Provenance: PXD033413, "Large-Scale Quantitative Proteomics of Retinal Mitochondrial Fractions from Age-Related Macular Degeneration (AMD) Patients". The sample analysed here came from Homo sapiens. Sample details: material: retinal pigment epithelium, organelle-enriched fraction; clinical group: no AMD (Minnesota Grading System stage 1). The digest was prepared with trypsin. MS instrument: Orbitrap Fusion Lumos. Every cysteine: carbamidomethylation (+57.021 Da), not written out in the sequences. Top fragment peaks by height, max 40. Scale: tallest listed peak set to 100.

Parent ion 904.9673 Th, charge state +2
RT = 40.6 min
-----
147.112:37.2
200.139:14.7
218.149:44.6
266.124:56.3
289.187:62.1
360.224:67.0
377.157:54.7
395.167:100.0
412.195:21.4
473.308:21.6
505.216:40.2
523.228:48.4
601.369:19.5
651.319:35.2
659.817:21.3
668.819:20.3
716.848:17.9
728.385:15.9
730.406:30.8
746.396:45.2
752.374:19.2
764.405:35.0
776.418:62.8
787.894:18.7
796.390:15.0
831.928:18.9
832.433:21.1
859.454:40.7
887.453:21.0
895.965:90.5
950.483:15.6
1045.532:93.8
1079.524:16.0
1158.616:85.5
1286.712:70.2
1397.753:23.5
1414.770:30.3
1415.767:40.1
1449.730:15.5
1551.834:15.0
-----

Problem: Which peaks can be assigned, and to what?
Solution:
y1+ 147.11
y2-H2O+ 200.14
y2+ 218.15
internal QH 266.12
y3+ 289.19
y4+ 360.22
b3-H2O+ 377.16
b3+ 395.17
y5+ 473.31
b4-H2O+ 505.22
b4+ 523.23
y6+ 601.37
b5+ 651.32
b10-H2O++ 659.82
b10++ 668.82
b11-NH3++ 716.85
y7+ 730.41
b6-H2O+ 746.40
b12-NH3++ 752.37
b6+ 764.41
y13++ 776.42
b13-NH3++ 787.89
b13++ 796.39
y8+ 859.45
prec-H2O++ 895.97
b7+ 950.48
y9+ 1045.53
b8+ 1079.52
y10+ 1158.62
y11+ 1286.71
y12-NH3+ 1397.75
y12+ 1414.77
y12+ isotope 1415.77
b11+ 1449.73
y13+ 1551.83

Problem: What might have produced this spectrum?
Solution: EQHQKLWEEQLAAAK (very high)

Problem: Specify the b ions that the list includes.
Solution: b3, b4, b5, b6, b7, b8, b10, b11 and b13.

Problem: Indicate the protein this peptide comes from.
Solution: Glucosidase 2 subunit beta (PRKCSH, P14314), residues 192 to 206.